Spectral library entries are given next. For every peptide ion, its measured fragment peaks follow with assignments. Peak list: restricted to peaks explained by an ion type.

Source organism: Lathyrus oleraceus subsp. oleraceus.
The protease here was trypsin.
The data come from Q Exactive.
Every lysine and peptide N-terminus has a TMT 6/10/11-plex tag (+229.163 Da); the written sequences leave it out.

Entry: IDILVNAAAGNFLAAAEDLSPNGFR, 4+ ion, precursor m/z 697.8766
120.081 19 F immonium
143.081 7 internal-AA
158.092 7 y1-17
172.072 5 internal-GN
175.119 10 y1
214.119 10 internal-VN
230.170 6 tag ion
243.109 6 internal-AGN
269.124 10 internal-PNG
319.140 10 internal-GNF
362.181 5 y3-17
390.178 6 internal-AGNF
458.281 52 b2
476.225 5 y4-17
493.252 6 y4
543.370 6 a3
571.365 70 b3
573.278 9 y5-17
590.304 39 y5
677.337 32 y6
684.450 100 b4
783.517 48 b5
790.421 27 y7
897.566 20 b6
905.449 14 y8
968.599 37 b7
1034.490 13 y9
1039.635 10 b8
1105.530 7 y10
1176.567 9 y11
1247.601 7 y12
1428.808 16 b12
How sure: almost certain, 99%

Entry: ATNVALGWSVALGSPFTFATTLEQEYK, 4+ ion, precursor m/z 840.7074
120.081 16 F immonium
159.092 57 W immonium
187.108 6 internal-SV
217.133 12 internal-PF-28
230.170 33 tag ion
245.128 13 internal-PF
328.164 21 internal-PFT-18
346.175 12 internal-PFT
376.275 54 y1
516.298 23 b3
539.338 49 y2
587.371 12 a4
615.366 43 b4
650.371 6 y3-18
668.380 21 y3
686.403 100 b5
779.419 8 y4-17
796.439 13 y4
799.488 41 b6
856.509 95 b7
925.487 16 y5
1038.567 11 y6
1042.588 6 b8
1111.618 13 b9-18
1129.622 6 b9
1139.619 8 y7
1240.663 7 y8
How sure: almost certain, 99%

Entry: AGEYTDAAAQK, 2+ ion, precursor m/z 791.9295
136.076 4 Y immonium
230.170 100 tag ion
273.212 14 a1
301.207 17 b1
358.229 10 b2
376.275 32 y1
459.277 16 a3
486.325 3 y2-18
487.272 35 b3
487.307 4 y2-17
504.334 15 y2
575.372 21 y3
622.340 13 a4
646.409 14 y4
650.333 14 b4
717.446 26 y5
751.386 8 b5
832.475 12 y6
848.403 6 b6-18
866.411 65 b6
933.527 6 y7
937.446 31 b7
1008.485 23 b8
1079.528 8 b9
1096.578 3 y8
1207.590 4 b10
1282.654 4 y10
How sure: almost certain, 99%

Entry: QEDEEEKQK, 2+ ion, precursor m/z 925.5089
230.170 100 tag ion
330.234 16 a1
358.228 23 b1
376.276 20 y1
459.276 6 a2
487.271 13 b2
504.334 16 y2
602.299 43 b3
731.340 11 b4
861.593 19 y3
916.998 9 precursor-17(2+)
961.436 5 a6
989.428 9 b6
990.637 9 y4
1119.677 5 y5
1248.719 36 y6
1346.678 13 b7
1474.746 9 b8
How sure: almost certain, 99%

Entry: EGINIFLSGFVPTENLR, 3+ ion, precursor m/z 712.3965
120.081 75 F immonium
158.092 4 y1-17
171.113 3 internal-GI
175.119 11 y1
199.108 4 internal-PT
230.170 18 tag ion
402.246 5 y3
416.233 10 b2
442.192 6 internal-PTEN
501.322 7 a3
529.318 17 b3
531.288 3 y4
555.278 4 internal-PTENL
615.366 9 a4
632.336 9 y5
643.361 100 b4
728.449 20 a5
729.390 49 y6
756.444 57 b5
828.457 9 y7
875.519 5 a6
903.513 27 b6
1016.600 4 b7
1032.544 7 y9
1119.577 11 y10
How sure: almost certain, 99%